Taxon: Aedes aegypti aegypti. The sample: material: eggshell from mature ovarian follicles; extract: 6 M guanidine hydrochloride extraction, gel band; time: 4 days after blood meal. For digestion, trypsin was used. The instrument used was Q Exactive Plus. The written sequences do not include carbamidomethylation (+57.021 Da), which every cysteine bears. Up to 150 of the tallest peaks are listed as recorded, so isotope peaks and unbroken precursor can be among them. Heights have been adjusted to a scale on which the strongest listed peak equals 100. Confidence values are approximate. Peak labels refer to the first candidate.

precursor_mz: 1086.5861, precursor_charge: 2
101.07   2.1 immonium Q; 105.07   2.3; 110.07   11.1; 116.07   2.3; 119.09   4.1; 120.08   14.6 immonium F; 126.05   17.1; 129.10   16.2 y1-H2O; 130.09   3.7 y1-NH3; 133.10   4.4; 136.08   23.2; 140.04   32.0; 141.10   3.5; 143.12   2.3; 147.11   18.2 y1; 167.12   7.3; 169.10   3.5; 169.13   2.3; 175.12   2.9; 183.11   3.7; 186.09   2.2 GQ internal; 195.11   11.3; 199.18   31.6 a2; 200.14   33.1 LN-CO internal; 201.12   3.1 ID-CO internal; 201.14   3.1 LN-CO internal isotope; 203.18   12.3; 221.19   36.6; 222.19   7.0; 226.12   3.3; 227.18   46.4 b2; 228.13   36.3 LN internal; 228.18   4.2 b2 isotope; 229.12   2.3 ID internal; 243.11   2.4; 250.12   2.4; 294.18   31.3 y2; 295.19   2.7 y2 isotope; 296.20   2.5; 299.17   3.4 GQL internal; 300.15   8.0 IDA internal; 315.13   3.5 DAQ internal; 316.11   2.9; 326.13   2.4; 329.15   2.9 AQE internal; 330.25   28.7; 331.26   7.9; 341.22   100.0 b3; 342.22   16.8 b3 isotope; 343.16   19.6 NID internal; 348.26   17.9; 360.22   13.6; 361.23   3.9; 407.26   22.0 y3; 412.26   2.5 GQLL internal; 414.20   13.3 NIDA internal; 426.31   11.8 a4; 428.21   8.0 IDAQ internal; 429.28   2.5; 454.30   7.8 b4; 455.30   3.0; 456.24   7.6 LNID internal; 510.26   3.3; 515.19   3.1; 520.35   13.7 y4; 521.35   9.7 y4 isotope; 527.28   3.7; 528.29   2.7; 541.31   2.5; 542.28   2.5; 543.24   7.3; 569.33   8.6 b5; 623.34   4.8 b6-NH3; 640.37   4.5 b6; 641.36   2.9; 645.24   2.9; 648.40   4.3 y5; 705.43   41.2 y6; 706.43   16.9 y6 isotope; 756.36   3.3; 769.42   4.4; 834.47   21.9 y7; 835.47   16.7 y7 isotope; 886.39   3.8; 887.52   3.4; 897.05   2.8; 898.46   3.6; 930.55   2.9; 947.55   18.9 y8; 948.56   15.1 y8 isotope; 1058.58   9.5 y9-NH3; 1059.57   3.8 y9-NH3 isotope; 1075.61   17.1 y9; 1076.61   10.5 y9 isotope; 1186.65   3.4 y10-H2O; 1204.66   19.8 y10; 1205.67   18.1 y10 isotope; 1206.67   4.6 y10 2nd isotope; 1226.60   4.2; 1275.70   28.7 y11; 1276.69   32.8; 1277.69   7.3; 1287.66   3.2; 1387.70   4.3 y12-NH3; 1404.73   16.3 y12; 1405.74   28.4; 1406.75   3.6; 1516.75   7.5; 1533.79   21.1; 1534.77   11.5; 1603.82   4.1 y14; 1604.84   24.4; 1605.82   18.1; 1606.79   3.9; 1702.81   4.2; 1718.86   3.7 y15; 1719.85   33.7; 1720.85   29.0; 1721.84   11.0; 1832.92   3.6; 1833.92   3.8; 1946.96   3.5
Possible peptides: {"LLNIDAQEAEQLEGQLLFK": 0.90}
Molecular formula: C97H158N24O32
Calculated mass: 2171.1474 Da
Error: +4.7 ppm
Matched intensity: 57%
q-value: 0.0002
Residues whose order the peaks leave open: none